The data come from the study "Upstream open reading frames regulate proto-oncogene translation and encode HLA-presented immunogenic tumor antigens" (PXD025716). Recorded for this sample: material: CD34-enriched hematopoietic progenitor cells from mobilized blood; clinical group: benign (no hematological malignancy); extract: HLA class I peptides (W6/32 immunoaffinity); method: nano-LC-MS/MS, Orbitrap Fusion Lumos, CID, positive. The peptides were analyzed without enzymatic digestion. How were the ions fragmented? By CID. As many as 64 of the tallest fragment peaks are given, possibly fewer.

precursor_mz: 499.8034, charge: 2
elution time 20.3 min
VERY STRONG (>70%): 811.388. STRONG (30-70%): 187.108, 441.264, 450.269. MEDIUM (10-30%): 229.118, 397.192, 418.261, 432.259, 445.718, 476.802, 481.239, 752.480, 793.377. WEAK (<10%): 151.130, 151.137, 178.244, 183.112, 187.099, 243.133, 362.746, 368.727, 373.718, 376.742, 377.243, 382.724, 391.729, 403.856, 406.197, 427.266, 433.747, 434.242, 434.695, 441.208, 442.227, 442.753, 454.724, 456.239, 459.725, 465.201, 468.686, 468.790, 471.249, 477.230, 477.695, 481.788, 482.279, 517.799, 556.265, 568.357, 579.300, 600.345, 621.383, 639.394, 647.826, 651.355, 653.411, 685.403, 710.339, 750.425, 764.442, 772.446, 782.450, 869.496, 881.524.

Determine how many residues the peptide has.
9 residues long.

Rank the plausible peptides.
VPRSKALEV - 99%

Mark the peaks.
229.118,y2-H2O
376.742,b7²⁺
432.259,b8-H2O²⁺
441.264,b8²⁺
450.269,y8²⁺
568.357,b5
621.383,b6-H2O
639.394,b6
653.411,internal-PRSKAL
752.480,b7
881.524,b8

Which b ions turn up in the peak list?
b5, b6, b7 and b8.

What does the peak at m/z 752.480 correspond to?
The ion observed at m/z 752.480 is b7. It represents the first 7 residues (VPRSKAL), charge 1+.

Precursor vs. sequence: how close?
m/z (calc) = 499.8033; error = +0.2 ppm.